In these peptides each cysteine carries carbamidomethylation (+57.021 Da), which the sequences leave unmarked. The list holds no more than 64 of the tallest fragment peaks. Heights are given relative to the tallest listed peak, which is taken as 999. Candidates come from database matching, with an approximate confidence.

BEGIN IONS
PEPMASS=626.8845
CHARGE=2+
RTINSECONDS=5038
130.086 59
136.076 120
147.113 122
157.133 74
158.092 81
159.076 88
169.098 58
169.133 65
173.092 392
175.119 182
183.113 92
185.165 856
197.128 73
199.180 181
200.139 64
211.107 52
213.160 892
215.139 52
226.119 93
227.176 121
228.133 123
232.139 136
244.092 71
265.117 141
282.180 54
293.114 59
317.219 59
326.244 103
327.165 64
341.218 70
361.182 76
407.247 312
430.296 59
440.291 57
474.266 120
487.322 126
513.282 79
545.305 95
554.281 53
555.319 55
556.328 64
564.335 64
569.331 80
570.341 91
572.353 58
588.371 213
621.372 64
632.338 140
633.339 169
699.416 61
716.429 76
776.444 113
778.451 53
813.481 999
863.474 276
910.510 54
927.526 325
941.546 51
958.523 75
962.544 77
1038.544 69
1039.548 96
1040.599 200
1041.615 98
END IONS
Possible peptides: {"VLLNPQTGLGIK": 0.99}
Mods: none; Elemental formula: C57H101N15O16; Mass error: -0.5 ppm; Matched intensity: 57%; Cleavages seen: 9 of 11; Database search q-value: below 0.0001; Taxon: Cupriavidus metallidurans; Neutral mass: 1251.754 Da
Assigned peaks:
130.086: y1-NH3
147.113: y1
159.076: internal TG
185.165: a2
199.180: internal LL-CO
200.139: internal LN-CO
213.160: b2
226.119: internal PQ
227.176: internal LL
228.133: internal LN
317.219: y3
326.244: b3
327.165: internal PQT
341.218: internal LLN
407.247: y8++
430.296: y4
440.291: b4
487.322: y5
588.371: y6
716.429: y7
813.481: y8
927.526: y9
1040.599: y10
Probable co-eluting peptide: RIEIGKENTIIIDGAGDASAIEGR, charge 4, m/z 625.34; its peaks: y1 175.119, y2 232.139, y3 361.182, y4 474.266, y5 545.305, y6 632.338

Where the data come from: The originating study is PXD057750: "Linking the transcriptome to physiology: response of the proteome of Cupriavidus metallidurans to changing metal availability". Derived from Cupriavidus metallidurans CH34. Sample details: medium: Tris-buffered mineral salt medium with sodium gluconate. Proteolysis: trypsin. Fragmentation: HCD; instrument: Orbitrap Exploris 480.